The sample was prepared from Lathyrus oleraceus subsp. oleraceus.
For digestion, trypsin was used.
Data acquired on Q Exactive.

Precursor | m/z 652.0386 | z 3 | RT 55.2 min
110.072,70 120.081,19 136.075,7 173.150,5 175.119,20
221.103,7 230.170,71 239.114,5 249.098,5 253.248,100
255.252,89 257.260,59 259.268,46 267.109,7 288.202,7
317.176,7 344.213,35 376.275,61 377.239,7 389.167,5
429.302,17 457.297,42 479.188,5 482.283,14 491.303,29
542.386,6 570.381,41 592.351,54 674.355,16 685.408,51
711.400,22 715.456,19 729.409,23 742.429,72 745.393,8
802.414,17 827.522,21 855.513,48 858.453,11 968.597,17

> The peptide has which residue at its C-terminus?
That is lysine (K).

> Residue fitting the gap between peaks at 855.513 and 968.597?
They sit 113.084 apart, and that matches leucine or isoleucine (L/I) (residue mass 113.084).

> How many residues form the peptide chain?
Length: 13 residues.

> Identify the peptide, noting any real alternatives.
(tmt)-NLLN(deam)GLLQEHTDK(tmt) (99%)

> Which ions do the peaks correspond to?
376.28 -> y1, 491.30 -> y2, 592.35 -> y3, 729.41 -> y4, 858.45 -> y5, 344.21 -> b1, 457.30 -> b2, 570.38 -> b3, 685.41 -> b4, 742.43 -> b5, 855.51 -> b6, 968.60 -> b7, 711.40 -> y4-H2O, 429.30 -> a2, 542.39 -> a3, 827.52 -> a6, 221.10 -> internal HT-H2O, 239.11 -> internal HT, 249.10 -> internal EH-H2O, 267.11 -> internal EH, 110.07 -> immonium H, 230.17 -> tag ion

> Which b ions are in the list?
b1, b2, b3, b4, b5, b6 and b7.

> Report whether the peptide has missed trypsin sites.
None.

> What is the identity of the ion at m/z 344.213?
The signal at m/z 344.213 is annotated b1: the first residue (N), charge 1+.

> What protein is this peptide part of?
Uncharacterized protein (KIW84_074098, A0A9D4VSV0, Pisum sativum), residues 549 to 561.